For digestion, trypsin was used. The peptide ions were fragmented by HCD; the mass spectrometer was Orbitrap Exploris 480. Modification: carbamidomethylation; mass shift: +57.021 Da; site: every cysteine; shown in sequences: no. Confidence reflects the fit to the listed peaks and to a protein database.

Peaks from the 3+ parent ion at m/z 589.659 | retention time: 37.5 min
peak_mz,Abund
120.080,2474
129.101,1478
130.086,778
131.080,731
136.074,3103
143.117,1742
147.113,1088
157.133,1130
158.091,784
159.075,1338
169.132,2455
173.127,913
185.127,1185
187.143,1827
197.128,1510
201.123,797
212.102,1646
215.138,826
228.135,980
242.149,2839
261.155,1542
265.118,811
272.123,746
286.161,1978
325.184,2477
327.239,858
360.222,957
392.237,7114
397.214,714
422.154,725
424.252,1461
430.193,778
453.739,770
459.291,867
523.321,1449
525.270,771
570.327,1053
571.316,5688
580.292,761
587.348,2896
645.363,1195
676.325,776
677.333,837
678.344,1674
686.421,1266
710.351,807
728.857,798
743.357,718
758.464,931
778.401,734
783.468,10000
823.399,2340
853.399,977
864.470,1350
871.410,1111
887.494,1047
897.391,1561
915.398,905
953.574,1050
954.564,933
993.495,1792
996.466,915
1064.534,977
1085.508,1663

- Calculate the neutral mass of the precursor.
  Using (m/z − 1.00728) × 3, the mass is 1765.955 Da.

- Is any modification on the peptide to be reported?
  None.

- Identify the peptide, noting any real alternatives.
  1) GTAAEIEAAGIPVQVVNK [99%]

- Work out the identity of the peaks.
  y1-H2O 129.10
y1-NH3 130.09
y2++ 131.08
y1 147.11
b2 159.08
b3-H2O 212.10
internal-AGI 242.15
y2 261.16
internal-AAE 272.12
internal-PVQ 325.18
y3 360.22
y7++ 392.24
internal-PVQV 424.25
b5 430.19
y4 459.29
internal-PVQVV 523.32
b6-H2O 525.27
y5-NH3 570.33
y5 587.35
y6 686.42
b8 743.36
y7 783.47
b10-H2O 853.40
b10 871.41
y9 953.57